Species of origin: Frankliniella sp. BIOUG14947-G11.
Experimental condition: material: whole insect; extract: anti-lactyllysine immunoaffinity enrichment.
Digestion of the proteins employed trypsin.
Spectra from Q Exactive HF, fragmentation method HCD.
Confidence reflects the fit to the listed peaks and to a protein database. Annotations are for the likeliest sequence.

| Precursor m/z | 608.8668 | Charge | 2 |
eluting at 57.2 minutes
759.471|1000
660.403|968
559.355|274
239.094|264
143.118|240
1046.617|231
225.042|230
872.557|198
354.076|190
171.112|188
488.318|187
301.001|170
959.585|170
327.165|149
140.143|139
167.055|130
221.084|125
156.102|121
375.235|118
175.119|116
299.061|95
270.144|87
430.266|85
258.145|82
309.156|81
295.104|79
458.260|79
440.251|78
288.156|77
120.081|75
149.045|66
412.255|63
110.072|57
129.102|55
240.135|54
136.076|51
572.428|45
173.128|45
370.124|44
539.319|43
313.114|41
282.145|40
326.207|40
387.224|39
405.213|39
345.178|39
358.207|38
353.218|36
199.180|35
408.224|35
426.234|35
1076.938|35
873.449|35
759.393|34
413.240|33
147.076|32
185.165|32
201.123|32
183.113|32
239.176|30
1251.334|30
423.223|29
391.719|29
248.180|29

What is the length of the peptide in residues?
Its length is 11 residues.

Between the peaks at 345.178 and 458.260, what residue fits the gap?
Delta = 113.082; match: leucine or isoleucine (L/I) (residue mass 113.084).

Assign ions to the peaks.
a2	143.118
b2	171.112
int. LS-28	173.128
y1	175.119
int. LS-18	183.113
int. LS	201.123
b3-18	240.135
b3	258.145
int. LSS-18	270.144
int. LSS	288.156
b4-18	327.165
b4	345.178
y2-17	358.207
y2	375.235
int. SSLV	387.224
a5	430.266
b5-18	440.251
b5	458.260
y3	488.318
b6-18	539.319
y4	559.355
y5	660.403
y6	759.471
y7	872.557
y8	959.585
y9	1046.617

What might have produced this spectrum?
GLSSLVTALK[Lactyl]R (prob. 0.90)

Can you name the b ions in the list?
b2, b3, b4 and b5.